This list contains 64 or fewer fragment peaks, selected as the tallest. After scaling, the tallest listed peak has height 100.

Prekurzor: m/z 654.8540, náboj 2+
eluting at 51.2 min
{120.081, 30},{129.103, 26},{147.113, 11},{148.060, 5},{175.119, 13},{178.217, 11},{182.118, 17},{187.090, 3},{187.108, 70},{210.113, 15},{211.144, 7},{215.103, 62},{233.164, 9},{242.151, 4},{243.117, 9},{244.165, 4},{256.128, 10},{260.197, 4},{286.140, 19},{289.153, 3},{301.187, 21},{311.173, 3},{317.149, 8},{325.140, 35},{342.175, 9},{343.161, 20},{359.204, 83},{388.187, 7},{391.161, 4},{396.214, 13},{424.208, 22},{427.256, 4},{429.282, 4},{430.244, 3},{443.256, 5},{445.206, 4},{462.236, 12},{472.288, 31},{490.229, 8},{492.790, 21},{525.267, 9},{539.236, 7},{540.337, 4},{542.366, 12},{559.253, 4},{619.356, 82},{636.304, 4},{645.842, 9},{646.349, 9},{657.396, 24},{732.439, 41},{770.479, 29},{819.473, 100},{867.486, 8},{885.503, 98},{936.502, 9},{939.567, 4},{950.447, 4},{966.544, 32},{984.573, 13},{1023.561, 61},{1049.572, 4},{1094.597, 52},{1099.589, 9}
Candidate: DVAGFSIFIPSR, probability 99%
Theoretical neutral mass: 1307.6874 Da; Precursor error: +4.6 ppm; Specificity: one end was not made by the enzyme; Order taken from the database: D1-V2, P10-S11
Assignments: 175.119: y1; 359.204: y3; 472.288: y4; 619.356: y5; 732.439: y6; 819.473: y7; 966.544: y8; 1023.561: y9; 1094.597: y10; 215.103: b2; 286.140: b3; 343.161: b4; 490.229: b5; 342.175: y3-NH3; 559.253: b6-H2O; 187.108: a2; 462.236: a5; 645.842: parent-H2O^2; 211.144: internal IP; 120.081: imm F; 646.349: parent-H2O^2 iso1

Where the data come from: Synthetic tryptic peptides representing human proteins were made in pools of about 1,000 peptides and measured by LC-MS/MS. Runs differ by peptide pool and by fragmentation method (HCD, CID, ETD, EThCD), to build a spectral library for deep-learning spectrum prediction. Experimental condition: run type: standard; material: synthetic tryptic peptide pool. These are HCD spectra acquired on Orbitrap Fusion ETD. The sample consists of synthetic peptides.